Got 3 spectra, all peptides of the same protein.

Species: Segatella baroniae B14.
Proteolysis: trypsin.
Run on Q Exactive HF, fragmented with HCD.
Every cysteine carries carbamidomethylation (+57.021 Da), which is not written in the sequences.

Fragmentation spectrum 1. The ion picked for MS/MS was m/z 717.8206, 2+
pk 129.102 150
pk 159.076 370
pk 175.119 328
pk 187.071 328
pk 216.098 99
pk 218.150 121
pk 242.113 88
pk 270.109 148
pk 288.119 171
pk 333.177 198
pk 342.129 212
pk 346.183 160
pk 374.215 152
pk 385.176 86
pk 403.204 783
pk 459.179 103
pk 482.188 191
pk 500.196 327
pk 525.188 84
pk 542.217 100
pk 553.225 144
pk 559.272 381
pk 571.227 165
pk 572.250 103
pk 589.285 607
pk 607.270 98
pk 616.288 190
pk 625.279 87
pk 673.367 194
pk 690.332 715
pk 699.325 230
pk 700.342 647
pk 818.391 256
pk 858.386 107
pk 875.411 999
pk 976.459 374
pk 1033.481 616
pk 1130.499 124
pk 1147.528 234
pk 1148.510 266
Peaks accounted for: y1 175.119, y3 346.183, y4 403.204, y5 589.285, y6 690.332, y7 818.391, y8 875.411, y9 976.459, y10 1033.481, y11 1147.528, b2 187.071, b3 288.119, b5 459.179, y8-NH3 858.386, y11-NH3 1130.499, b3-H2O 270.109, b6-H2O 542.217, a2 159.076, int TN 216.098
Hits:
- DATNGTGQTWGGNR, 99%

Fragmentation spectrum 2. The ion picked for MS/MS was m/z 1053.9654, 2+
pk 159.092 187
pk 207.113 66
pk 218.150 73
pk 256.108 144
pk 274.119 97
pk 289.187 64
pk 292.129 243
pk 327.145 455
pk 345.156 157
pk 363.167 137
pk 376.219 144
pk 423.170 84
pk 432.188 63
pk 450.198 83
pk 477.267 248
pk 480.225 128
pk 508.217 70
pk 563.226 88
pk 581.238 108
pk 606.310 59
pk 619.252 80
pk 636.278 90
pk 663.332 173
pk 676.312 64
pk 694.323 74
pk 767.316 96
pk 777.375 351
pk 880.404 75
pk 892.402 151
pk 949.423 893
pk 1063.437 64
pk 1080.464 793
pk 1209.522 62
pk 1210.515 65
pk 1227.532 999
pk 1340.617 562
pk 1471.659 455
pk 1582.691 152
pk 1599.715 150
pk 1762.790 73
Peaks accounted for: y2 218.150, y3 289.187, y4 376.219, y5 477.267, y6 606.310, y7 663.332, y8 777.375, y9 892.402, y10 949.423, y11 1080.464, y12 1227.532, y13 1340.617, y14 1471.659, y15 1599.715, y16 1762.790, b2 274.119, b3 345.156, b4 508.217, b5 636.278, b6 767.316, b7 880.404, y11-NH3 1063.437, y12-H2O 1209.522, y12-NH3 1210.515, y15-NH3 1582.691, b2-H2O 256.108, b3-H2O 327.145, b5-NH3 619.252, a4 480.225, int YQ 292.129, int AYQ 363.167, int YQM 423.170, int SAYQ 450.198, Imm-W 159.092
Hits:
- WSAYQMLFMGDNGETSAAK, 99%

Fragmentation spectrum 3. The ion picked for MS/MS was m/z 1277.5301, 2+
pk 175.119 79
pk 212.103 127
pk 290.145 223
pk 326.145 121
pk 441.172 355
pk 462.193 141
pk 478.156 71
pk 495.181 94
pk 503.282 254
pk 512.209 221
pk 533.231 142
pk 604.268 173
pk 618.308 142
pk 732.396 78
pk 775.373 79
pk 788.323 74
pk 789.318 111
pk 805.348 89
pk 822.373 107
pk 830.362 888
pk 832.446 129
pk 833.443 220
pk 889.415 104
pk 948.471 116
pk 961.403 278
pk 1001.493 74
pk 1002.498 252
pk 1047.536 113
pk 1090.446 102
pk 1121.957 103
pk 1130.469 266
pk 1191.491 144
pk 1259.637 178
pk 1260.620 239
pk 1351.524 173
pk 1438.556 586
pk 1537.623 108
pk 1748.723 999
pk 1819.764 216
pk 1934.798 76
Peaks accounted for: y1 175.119, y2 290.145, y4 462.193, y5 533.231, y6 604.268, y8 830.362, y9 961.403, y10 1090.446, y11 1191.491, y12 1351.524, y13 1438.556, y14 1537.623, y16 1748.723, y17 1819.764, y18 1934.798, y21++ 1130.469, y21-NH3++ 1121.957, b7-NH3 789.318, int PN 212.103, int PNN 326.145, int PNND 441.172, int SCTE 478.156, int PNNDA 512.209
Hits:
- FFPNNDAPNVSCTEMPEAAGDDR, 99%

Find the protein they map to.
Outer membrane protein (PBR_0331, D8DXY2).

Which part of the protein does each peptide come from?
WSAYQMLFMGDNGETSAAK (264-282), DATNGTGQTWGGNR (324-337), FFPNNDAPNVSCTEMPEAAGDDR (346-368).

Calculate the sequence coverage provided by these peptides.
The coverage comes to 56 of 537 residues, or 10%.